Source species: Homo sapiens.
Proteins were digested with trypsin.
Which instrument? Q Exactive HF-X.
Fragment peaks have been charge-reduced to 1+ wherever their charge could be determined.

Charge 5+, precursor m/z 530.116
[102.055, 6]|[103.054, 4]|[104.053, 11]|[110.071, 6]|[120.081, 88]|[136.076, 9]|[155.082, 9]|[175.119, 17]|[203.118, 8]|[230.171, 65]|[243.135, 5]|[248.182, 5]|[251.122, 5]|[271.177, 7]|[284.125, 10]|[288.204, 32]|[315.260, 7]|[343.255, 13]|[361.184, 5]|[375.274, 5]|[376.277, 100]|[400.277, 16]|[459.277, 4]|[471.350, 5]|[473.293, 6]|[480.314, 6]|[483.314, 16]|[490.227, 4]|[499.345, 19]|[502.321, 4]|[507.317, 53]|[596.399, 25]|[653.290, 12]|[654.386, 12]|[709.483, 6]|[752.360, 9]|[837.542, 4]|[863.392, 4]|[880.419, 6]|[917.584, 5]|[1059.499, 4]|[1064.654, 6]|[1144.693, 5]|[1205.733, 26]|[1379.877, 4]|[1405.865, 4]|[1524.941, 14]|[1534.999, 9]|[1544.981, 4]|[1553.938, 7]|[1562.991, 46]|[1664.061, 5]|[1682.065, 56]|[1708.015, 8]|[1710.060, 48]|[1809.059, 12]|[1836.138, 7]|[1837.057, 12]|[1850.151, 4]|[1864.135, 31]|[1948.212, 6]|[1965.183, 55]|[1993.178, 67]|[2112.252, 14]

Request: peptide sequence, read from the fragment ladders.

The precursor appears at m/z 530.116 with charge 5+; its neutral mass is 2645.544 Da.

Here is the y series, read from the C-terminus and starting from water plus a proton (19.018):
y1 376.277: +357.259 = K(+229.16)
y2 507.317: +131.040 = M
y3 654.386: +147.069 = F
Interval from the last y ion to the full peptide (MH+): 1992.16 = an unassigned stretch

b series (read from the N-terminus; start 1.007, a proton):
b1 343.255: +342.248 = L/I with the terminal +229.16
b2 400.277: +57.022 = G
b3 499.345: +99.068 = V
b? 1205.733: +706.388 = an unassigned stretch
b? 1562.991: +357.258 = K(+229.16)
b? 1710.060: +147.069 = F
b? 1864.135: +154.075 = tentatively G + P, order unknown
b? 1993.178: +129.043 = E
Taking water and the last b ion from MH+ leaves 635.36 = an unassigned stretch

Sequence with mass gaps: [+229.1629]-LGV<706.388>K[+229.1629]F<154.075>EFMK[+229.1629]. Each L may be isoleucine.

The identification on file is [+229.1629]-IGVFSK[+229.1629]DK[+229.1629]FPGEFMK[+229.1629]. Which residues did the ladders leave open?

706.388 Da is FSK[+229.1629]D, whose residues add up to 706.385.
154.075 Da is PG, whose residues add up to 154.074.
The whole peptide comes to 2645.543 Da, against 2645.544 measured.

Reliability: 0.99
Annotation:
102.055,immonium E
104.053,immonium M
120.081,immonium F
155.082,int(PG)
230.171,cleaved tag
284.125,int(PGE)
315.260,a1
343.255,b1
376.277,y1
400.277,b2
471.350,a3
473.293,int(K[+229.1629]D)
499.345,b3
507.317,y2
654.386,y3
917.584,int(SK[+229.1629]DK[+229.1629])
1205.733,b7
1534.999,a8
1544.981,b8-18
1562.991,b8
1682.065,a9
1710.060,b9
1836.138,a11
1864.135,b11
1965.183,a12
1993.178,b12